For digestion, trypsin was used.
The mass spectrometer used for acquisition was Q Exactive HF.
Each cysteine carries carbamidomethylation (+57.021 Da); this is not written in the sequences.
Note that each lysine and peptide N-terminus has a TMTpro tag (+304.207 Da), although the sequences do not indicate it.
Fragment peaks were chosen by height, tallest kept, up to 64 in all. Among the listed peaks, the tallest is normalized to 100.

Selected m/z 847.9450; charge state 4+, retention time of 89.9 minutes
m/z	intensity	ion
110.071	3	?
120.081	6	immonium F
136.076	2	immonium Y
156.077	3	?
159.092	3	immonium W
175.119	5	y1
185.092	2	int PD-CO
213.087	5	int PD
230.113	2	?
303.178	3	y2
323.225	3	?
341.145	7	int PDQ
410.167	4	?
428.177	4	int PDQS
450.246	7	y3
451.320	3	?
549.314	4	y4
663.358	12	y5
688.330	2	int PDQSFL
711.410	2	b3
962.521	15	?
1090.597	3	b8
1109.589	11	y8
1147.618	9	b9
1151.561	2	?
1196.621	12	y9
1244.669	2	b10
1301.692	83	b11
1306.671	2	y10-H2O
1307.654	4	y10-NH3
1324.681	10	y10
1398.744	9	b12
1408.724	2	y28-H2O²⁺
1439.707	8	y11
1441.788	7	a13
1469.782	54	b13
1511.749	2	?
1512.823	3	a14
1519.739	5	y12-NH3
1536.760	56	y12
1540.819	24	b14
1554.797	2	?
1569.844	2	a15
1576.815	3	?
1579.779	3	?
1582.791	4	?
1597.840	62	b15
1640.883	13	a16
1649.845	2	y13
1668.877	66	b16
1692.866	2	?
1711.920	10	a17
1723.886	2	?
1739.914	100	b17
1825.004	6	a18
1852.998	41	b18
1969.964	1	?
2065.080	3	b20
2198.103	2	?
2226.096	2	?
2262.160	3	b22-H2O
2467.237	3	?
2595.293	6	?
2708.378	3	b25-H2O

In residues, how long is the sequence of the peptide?
The peptide has 30 residues.

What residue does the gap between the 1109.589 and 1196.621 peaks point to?
The two peaks differ by 87.032; this matches serine (S), residue mass 87.032.

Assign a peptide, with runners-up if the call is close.
1) SYRPGPGAGPGPAAGAALPDQSFLWNVFQR: confident

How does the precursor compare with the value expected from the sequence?
Theoretical m/z 847.9432; mass error +2.1 ppm.

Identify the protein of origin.
Programmed cell death protein 6 (Pdcd6, G3V7W1), residues 5 to 34 (shared; other genes: 1).

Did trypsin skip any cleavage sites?
No, none.